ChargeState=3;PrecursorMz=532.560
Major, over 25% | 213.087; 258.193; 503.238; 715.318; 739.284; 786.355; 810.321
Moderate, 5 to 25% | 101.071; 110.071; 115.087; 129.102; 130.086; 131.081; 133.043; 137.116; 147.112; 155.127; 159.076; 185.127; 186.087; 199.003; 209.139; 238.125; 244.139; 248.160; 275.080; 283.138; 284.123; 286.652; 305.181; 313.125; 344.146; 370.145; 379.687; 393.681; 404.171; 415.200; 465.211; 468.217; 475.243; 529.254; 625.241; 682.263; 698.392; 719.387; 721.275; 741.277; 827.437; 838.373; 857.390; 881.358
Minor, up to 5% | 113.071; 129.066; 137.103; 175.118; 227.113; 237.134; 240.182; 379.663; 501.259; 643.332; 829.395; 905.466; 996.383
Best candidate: SRC(cam)VPDAAGGC(cam)C(cam)GTK
Confidence in the match: 0.99
Theoretical neutral mass: 1594.6650 Da | Matched intensity: 71% | Backbone bonds with an ion: 13 of 14 | Protein match: Arsenite methyltransferase (AS3MT, Q9HBK9) | Species: Homo sapiens | Measured neutral mass: 1594.658 Da | Residues whose order the peaks leave open: S1-R2
Peaks accounted for: 101.071 -> int. AG-28 | 129.066 -> int. AG | 129.102 -> y1-18 | 130.086 -> y1-17 | 131.081 -> int. GT-28 | 133.043 -> C(cam) immonium | 147.112 -> y1 | 159.076 -> int. GT | 186.087 -> int. AGG | 213.087 -> int. PD | 227.113 -> b2-17 | 244.139 -> b2 | 248.160 -> y2 | 275.080 -> int. GGC(cam) | 284.123 -> int. PDA | 305.181 -> y3 | 313.125 -> y5^2 | 370.145 -> y7^2 | 393.681 -> b7^2 | 404.171 -> b3 | 465.211 -> y4 | 475.243 -> a4 | 503.238 -> b4 | 625.241 -> y5 | 682.263 -> y6 | 715.318 -> b6 | 721.275 -> y7-18 | 739.284 -> y7 | 786.355 -> b7 | 810.321 -> y8 | 829.395 -> a8 | 857.390 -> b8 | 881.358 -> y9 | 996.383 -> y10

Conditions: The analysed material came from Homo sapiens. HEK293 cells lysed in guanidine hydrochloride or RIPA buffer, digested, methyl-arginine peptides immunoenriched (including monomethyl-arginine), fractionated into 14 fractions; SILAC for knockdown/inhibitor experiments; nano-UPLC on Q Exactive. Sample conditions: strain: HEK293; material: cells; extract: total proteome; method: SILAC labelling; fraction: 02. Protease used: trypsin. For these spectra the fragmentation method was HCD.